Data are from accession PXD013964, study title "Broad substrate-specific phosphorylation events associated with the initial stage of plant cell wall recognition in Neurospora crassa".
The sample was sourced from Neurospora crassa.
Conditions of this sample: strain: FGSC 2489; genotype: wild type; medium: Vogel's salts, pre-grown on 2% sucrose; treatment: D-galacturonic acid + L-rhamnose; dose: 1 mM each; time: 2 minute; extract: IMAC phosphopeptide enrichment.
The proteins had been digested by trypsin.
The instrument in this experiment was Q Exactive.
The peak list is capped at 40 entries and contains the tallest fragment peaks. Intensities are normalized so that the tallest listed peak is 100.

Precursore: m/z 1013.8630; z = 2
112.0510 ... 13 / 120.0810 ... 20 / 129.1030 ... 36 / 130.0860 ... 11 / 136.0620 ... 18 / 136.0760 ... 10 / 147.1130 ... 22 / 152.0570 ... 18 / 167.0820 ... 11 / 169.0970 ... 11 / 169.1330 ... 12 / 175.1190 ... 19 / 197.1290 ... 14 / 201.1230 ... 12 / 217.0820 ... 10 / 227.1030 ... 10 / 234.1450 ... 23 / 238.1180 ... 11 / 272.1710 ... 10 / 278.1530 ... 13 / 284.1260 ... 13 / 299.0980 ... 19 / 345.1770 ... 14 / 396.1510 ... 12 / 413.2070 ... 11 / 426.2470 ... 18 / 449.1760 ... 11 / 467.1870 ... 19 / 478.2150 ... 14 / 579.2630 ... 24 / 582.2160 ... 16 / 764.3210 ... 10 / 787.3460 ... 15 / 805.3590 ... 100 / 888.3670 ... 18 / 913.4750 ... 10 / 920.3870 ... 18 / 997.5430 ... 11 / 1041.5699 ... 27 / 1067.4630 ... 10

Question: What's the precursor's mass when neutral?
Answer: The calculation (m/z − 1.00728) × 2 returns 2025.711 Da.

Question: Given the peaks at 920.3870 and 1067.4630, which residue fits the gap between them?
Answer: That is a gap of 147.0760, so it matches phenylalanine (F) (residue mass 147.0684).

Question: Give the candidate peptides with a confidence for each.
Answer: {"DGGS[Phospho]PADS[Phospho]LFDPETDESK": "confident"}

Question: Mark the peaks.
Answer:
* 147.1130 = y1+
* 234.1450 = y2+
* 478.2150 = y4+
* 579.2630 = y5+
* 805.3590 = y7+
* 920.3870 = y8+
* 1067.4630 = y9+
* 129.1030 = y1-H2O+
* 130.0860 = y1-NH3+
* 345.1770 = y3-H2O+
* 787.3460 = y7-H2O+
* 299.0980 = b4-H3PO4+
* 396.1510 = b5-H3PO4+
* 467.1870 = b6-H3PO4+
* 582.2160 = b7-H3PO4+
* 169.0970 = internal PA
* 217.0820 = internal TD
* 227.1030 = internal PE
* 284.1260 = internal PAD
* 120.0810 = imm. F

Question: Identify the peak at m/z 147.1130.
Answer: m/z 147.1130 represents y1+, namely the last residue (K), charge 1+.